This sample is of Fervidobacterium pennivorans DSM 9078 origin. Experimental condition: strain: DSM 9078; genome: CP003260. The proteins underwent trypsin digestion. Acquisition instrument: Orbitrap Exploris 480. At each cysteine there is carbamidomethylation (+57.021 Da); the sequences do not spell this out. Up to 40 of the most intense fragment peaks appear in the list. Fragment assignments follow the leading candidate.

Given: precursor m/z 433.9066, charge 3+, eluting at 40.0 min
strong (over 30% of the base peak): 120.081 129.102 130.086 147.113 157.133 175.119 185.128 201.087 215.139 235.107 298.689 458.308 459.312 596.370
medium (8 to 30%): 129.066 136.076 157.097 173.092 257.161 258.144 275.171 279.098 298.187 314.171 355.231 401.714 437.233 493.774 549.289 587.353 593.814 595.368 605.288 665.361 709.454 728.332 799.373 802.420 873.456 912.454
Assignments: 147.113 [y(1)], 275.171 [y(2)], 665.361 [y(5)], 802.420 [y(6)], 401.714 [y(6)²⁺], 873.456 [y(7)], 437.233 [y(7)²⁺], 493.774 [y(8)²⁺], 593.814 [y(10)²⁺], 185.128 [b(2)], 314.171 [b(3)], 912.454 [b(8)], 129.102 [y(1)-H2O], 130.086 [y(1)-NH3], 257.161 [y(2)-H2O], 258.144 [y(2)-NH3], 549.289 [y(9)-H2O²⁺], 157.133 [a(2)], 136.076 [Y immonium]
Putative IDs:
  LAELAHNYLQK (firm)
Elemental formula: C59H94N16O17; Mass error: -0.2 ppm; Intensity explained: 46%; Taxon: Fervidobacterium pennivorans; Precursor neutral mass: 1298.698 Da; Order not fixed by the main ion series: N7-Y8